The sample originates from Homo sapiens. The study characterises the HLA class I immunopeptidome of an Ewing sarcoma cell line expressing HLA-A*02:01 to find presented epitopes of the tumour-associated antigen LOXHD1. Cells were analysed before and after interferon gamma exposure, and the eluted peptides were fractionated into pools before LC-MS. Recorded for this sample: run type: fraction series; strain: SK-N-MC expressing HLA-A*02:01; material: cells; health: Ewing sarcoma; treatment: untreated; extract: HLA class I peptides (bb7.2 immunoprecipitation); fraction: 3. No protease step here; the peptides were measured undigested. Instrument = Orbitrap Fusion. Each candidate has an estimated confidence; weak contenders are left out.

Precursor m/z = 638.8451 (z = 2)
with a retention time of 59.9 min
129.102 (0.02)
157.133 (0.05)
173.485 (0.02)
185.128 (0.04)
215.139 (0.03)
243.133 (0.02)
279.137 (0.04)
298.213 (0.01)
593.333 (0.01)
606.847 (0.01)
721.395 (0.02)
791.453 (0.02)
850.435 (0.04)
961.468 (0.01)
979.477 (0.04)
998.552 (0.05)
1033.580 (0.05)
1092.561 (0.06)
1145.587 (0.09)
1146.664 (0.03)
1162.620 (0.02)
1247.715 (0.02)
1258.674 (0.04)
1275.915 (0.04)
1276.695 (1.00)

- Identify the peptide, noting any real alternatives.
  ALLEEQKSVM[Oxidation]L
Certainty: 99%
Other contenders: none in contention

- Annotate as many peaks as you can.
  m/z 1145.587: b10
m/z 1092.561: y9
m/z 157.133: a2
m/z 998.552: b9
m/z 979.477: y8
m/z 850.435: y7
m/z 279.137: y2
m/z 185.128: b2
m/z 215.139: y2-CH4SO
m/z 721.395: y6
m/z 593.333: y5
m/z 298.213: b3
m/z 961.468: y8-H2O
m/z 606.847: parent-CH4SO 2+

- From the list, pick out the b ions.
  b2, b3, b9 and b10.

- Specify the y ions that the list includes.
  y2, y5, y6, y7, y8 and y9.

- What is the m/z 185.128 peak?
  Ion b2 is the peak at m/z 185.128: the first 2 residues (AL), charge 1+.